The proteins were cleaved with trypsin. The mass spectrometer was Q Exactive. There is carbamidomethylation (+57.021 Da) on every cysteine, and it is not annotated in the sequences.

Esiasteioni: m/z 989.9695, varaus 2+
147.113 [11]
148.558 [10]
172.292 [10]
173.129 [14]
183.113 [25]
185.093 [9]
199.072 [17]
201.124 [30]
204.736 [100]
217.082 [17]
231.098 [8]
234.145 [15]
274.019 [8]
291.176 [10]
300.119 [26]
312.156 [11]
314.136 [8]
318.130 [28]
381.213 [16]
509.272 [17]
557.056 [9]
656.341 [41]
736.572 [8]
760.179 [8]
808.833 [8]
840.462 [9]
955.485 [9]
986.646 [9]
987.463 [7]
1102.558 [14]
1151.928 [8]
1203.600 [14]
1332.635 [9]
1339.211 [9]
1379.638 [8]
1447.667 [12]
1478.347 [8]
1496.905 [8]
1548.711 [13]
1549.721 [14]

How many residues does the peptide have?
17 residues long.

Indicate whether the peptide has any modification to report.
No modifications to list.

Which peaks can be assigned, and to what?
  147.113 y1
  234.145 y2
  381.213 y3
  509.272 y4
  656.341 y5
  840.462 y7
  955.485 y8
  1102.558 y9
  1203.600 y10
  1447.667 y12
  1548.711 y13
  201.124 b2
  183.113 b2-H2O
  312.156 b3-H2O
  173.129 a2
  199.072 int. SE-H2O
  217.082 int. SE
  231.098 int. ET
  300.119 int. SET-H2O
  318.130 int. SET
  1549.721 y13 isotope

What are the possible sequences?
ISETTDETFDALFQFSK (secure, 99%)

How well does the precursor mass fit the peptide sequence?
The error is +1.9 ppm, given a calculated m/z of 989.9677.

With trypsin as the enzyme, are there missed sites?
Zero.